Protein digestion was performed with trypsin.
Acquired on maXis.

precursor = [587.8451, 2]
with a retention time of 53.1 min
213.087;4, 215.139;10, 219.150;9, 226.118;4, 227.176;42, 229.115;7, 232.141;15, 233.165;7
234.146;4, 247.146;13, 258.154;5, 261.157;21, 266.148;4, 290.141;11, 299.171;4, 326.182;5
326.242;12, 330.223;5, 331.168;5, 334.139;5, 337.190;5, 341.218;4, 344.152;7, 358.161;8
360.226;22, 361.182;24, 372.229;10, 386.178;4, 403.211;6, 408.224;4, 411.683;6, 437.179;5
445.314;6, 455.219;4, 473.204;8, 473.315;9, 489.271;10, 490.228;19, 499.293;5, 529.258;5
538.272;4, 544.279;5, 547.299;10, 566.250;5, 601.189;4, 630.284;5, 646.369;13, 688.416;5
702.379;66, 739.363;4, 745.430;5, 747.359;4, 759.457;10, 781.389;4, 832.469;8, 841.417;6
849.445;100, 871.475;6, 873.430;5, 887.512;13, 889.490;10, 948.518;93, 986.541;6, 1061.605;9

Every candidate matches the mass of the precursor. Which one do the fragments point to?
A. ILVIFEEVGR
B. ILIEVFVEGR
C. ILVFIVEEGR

Option C.

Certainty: near certain
Annotation: 232.141 = y2; 361.182 = y3; 490.228 = y4; 702.379 = y6; 849.445 = y7; 948.518 = y8; 1061.605 = y9; 227.176 = b2; 326.242 = b3; 473.315 = b4; 344.152 = y3-NH3; 473.204 = y4-NH3; 219.150 = int(VF-CO); 247.146 = int(VF); 358.161 = int(VEE); 360.226 = int(LVF); 489.271 = int(FIVE)